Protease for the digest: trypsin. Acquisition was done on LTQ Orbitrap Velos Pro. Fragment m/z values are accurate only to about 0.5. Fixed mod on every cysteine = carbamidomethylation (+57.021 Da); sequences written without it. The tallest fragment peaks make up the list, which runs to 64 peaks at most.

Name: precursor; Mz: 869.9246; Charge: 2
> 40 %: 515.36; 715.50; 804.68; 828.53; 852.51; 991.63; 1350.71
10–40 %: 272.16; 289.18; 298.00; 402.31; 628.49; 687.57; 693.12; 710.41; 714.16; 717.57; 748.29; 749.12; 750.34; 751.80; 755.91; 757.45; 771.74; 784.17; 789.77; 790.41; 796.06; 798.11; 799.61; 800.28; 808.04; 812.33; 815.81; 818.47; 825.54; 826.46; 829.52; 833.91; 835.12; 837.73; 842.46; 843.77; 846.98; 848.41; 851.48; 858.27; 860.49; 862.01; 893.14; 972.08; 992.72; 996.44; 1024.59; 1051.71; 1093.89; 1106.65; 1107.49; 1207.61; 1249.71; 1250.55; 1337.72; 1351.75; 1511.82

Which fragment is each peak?
715.50: y6
804.68: y13^2
828.53: y7
991.63: y8
1350.71: y11
515.36: y4
1337.72: b11
1249.71: y10
829.52: y7 M+1
402.31: y3
992.72: y8 M+1
1106.65: y9
628.49: y5
748.29: b6
1351.75: y11 M+1
996.44: a8
272.16: y2-17
289.18: y2
1107.49: y9 M+1
1250.55: y10 M+1
755.91: y12^2
749.12: b6 M+1

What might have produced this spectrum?
MPCTE[Methyl]DYLSLILNR [0.90]